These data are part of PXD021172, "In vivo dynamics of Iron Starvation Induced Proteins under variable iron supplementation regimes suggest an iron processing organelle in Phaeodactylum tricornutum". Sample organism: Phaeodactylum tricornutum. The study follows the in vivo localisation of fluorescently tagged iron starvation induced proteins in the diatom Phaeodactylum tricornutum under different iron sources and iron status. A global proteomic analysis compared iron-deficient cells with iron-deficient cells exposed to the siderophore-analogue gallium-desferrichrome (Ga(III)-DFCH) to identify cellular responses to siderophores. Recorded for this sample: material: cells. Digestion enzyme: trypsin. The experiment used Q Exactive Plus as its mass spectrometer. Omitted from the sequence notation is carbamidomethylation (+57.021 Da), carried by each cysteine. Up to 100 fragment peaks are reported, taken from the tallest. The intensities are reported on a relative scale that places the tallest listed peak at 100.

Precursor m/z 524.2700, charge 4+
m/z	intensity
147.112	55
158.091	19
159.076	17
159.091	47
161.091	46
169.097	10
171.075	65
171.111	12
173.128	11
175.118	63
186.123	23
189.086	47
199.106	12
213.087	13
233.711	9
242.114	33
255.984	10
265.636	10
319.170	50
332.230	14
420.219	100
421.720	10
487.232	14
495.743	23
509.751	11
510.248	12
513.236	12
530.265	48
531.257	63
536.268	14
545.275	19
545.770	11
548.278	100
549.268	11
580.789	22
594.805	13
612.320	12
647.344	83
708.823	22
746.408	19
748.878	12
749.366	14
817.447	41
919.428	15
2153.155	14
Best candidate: TSAPPHTDKQDVAVVQTSGR
Confidence in the match: 0.90
Mods: none; Monoisotopic mass: 2093.0501 Da; Bond coverage: 9 of 19; Source protein: Bifunctional lysine-specific demethylase and histidyl-hydroxylase (PTTT1_LOCUS7846, A0A8J9SX23); Location: 71-90; Protein's organism: Phaeodactylum tricornutum; Neutral mass: 2093.051 Da; Stretches of unproven order: T1-S2, P4-V12, S18-G19
Fragment matches:
m/z 175.118: y1
m/z 319.170: y3
m/z 420.219: y4
m/z 548.278: y5
m/z 647.344: y6
m/z 746.408: y7
m/z 817.447: y8
m/z 612.320: y17+++
m/z 189.086: b2
m/z 158.091: y1-NH3
m/z 530.265: y5-H2O
m/z 531.257: y5-NH3
m/z 265.636: y5-H2O++
m/z 171.075: b2-H2O
m/z 242.114: b3-H2O
m/z 161.091: a2
m/z 159.076: internal SA
m/z 169.097: internal AP
m/z 171.111: internal VA